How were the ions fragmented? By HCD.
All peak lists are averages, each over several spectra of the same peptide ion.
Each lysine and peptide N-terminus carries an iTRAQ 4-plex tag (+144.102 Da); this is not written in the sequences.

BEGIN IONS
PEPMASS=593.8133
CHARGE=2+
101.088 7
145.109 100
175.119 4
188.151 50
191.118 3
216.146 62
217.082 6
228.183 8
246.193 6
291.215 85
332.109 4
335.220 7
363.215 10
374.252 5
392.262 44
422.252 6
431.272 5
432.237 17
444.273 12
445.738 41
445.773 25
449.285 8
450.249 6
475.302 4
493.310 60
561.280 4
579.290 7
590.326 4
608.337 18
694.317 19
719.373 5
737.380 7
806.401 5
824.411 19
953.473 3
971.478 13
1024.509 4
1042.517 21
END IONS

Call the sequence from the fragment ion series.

Precursor record: m/z 593.8133 | charge 2+ | neutral mass 1185.612 Da.

The y-ion series, read from the C-terminus, with a start of 19.018 (water plus a proton):
y1 291.215: +272.197 = K(+144.10)
y2 392.262: +101.047 = T
y3 493.310: +101.048 = T
y4 608.337: +115.027 = D
y5 737.380: +129.043 = E
y6 824.411: +87.031 = S
y7 971.478: +147.067 = F
The gap from the last y ion to the whole peptide (MH+) is 215.14, which corresponds to A with the terminal +144.10

The b series goes from the N-terminus, and its starting value is a proton (1.007):
b1 216.146: +215.139 = A with the terminal +144.10
b2 363.215: +147.069 = F
b3 450.249: +87.034 = S
b4 579.290: +129.041 = E
b5 694.317: +115.027 = D
Final b -> MH+ less water: 474.29 = residues not identified by this step

So the match is AFSEDTTK, and its mass works out to 1185.612 Da.

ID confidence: 99%
Ions assigned: 145.109 (tag ion), 291.215 (y1), 216.146 (b1), 493.310 (y3), 188.151 (a1), 392.262 (y2), 694.317 (b5), 824.411 (y6), 608.337 (y4), 432.237 (b3-H2O), 971.478 (y7), 363.215 (b2), 737.380 (y5), 579.290 (b4), 335.220 (a2), 450.249 (b3), 217.082 (internal SE), 422.252 (a3), 719.373 (y5-H2O), 806.401 (y6-H2O), 374.252 (y2-H2O), 590.326 (y4-H2O), 332.109 (internal SED), 475.302 (y3-H2O), 561.280 (b4-H2O), 953.473 (y7-H2O)